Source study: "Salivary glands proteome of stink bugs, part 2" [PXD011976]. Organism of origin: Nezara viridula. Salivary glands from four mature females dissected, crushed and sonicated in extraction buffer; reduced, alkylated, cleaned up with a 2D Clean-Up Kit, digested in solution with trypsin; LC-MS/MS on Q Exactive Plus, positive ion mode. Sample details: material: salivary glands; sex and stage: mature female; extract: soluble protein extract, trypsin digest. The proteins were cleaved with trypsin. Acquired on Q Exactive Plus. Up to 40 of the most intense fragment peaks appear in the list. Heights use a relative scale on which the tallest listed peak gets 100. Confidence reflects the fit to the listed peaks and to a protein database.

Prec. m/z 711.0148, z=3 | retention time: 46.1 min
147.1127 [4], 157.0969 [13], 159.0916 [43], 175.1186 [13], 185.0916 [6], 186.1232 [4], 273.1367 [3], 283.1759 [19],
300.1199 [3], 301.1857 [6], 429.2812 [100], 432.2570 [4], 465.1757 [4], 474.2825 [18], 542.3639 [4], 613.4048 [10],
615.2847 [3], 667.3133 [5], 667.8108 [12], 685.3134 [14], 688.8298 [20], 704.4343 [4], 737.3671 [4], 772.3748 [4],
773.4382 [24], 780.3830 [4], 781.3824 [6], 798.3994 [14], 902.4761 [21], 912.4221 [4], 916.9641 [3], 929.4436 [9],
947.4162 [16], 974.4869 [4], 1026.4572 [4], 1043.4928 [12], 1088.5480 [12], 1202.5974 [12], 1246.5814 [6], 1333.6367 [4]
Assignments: 147.1127: y1, 429.2812: y4, 542.3639: y5, 613.4048: y6, 773.4382: y7, 902.4761: y8, 1088.5480: y9, 1202.5974: y10, 1333.6367: y11, 667.3133: y11^2, 185.0916: b2, 300.1199: b3, 685.3134: b7, 798.3994: b8, 929.4436: b9, 1043.4928: b10, 772.3748: y13-17^2, 780.3830: b8-18, 781.3824: b8-17, 912.4221: b9-17, 1026.4572: b10-17, 157.0969: a2, 186.1232: int. GK, 283.1759: int. PGK, 159.0916: Imm-W
Sequence: SPDGTLNLMNWEC(cam)AIPGKK (0.99)
Mods: carbamidomethylation on C13
Formula: C92H147N25O29S2
Theoretical neutral mass: 2130.0238 Da
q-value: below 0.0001
Stretches of unproven order: S1-P2, G4-N7, P16-K18